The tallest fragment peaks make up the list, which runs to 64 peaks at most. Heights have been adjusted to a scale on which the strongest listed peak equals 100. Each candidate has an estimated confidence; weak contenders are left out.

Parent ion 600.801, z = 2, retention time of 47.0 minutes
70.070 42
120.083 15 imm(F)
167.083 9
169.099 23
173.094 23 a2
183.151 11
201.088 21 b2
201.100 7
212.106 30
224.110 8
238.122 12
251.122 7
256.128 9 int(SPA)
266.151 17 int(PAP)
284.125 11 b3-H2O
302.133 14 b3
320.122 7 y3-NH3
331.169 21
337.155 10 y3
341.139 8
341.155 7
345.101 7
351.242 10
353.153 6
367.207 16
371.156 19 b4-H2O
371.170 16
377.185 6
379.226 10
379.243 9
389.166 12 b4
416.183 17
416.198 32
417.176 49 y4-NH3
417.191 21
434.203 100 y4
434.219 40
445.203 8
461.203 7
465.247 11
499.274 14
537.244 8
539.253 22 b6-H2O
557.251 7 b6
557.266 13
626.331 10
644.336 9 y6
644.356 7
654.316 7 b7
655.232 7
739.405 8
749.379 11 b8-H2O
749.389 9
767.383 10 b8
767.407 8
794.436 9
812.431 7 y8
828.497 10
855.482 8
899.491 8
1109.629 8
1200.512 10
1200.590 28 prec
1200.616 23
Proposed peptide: AETSPAPIPNGF
Confidence in the match: 99%
PTMs: none
Molecular formula: C54H81N13O18
Explained intensity: 42%
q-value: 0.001
Protein match: Lysophosphatidylcholine acyltransferase 1 (LPCAT1, Q8NF37)
Residues whose order the peaks leave open: A1-E2, P5-A6, N10-F12

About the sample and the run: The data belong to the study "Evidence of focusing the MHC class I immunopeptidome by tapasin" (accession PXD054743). Organism of origin: Homo sapiens. The sample: strain: LCL 721.220; material: B-lymphoblast cell line; genotype: HLA-B*44:05 with tapasin; extract: MHC class I immunoaffinity purified peptides, acid eluted; fraction: 6. The peptides went into the measurement without being digested by a protease. These spectra were measured on TripleTOF 5600.